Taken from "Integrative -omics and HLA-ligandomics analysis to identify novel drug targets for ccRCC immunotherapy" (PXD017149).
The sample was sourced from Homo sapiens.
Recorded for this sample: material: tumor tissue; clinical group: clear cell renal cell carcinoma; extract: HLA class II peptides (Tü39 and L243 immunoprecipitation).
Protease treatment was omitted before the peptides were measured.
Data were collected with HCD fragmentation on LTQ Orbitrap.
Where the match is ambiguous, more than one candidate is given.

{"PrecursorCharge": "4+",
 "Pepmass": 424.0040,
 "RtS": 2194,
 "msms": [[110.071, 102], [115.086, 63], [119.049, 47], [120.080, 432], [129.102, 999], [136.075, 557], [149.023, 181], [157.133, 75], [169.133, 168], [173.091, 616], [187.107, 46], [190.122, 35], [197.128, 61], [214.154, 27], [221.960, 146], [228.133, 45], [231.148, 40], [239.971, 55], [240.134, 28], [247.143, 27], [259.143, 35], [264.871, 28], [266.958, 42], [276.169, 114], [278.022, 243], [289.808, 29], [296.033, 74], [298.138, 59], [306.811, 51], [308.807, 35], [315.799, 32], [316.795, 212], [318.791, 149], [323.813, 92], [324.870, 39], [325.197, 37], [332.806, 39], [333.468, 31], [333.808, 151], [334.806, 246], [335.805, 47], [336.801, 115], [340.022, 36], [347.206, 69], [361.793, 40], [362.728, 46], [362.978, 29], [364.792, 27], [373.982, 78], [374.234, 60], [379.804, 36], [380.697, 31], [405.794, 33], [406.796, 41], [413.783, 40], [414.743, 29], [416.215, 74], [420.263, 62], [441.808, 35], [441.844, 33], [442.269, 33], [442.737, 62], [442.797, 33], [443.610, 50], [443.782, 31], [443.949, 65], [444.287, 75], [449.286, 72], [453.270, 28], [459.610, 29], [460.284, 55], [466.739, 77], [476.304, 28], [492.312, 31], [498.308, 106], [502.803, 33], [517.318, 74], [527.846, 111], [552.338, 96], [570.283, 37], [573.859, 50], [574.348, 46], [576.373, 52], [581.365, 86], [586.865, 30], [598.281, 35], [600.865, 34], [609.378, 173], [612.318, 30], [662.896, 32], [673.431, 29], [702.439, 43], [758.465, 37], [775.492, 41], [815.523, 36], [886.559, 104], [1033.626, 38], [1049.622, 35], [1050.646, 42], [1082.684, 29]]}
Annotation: 173.09 (y2); 276.17 (b2); 347.21 (b3); 815.52 (b7); 1033.63 (b9); 517.32 (b9 2+); 581.37 (b10 2+); 420.26 (b11 3+); 259.14 (b2-NH3); 120.08 (imm F); 136.08 (imm Y)
Matches:
- FKAIKARFAKPVYPG (0.98)
Modified residues: none
Calculated mass: 1691.9875 Da
Mass error: -0.4 ppm
Intensity explained: 25%
Source protein: Peroxisomal multifunctional enzyme type 2 (HSD17B4, P51659)
Residues: 556-570
Neutral mass: 1691.987 Da
Order taken from the database: F1-K2, I4-R7, F8-A9, V12-Y13, P14-G15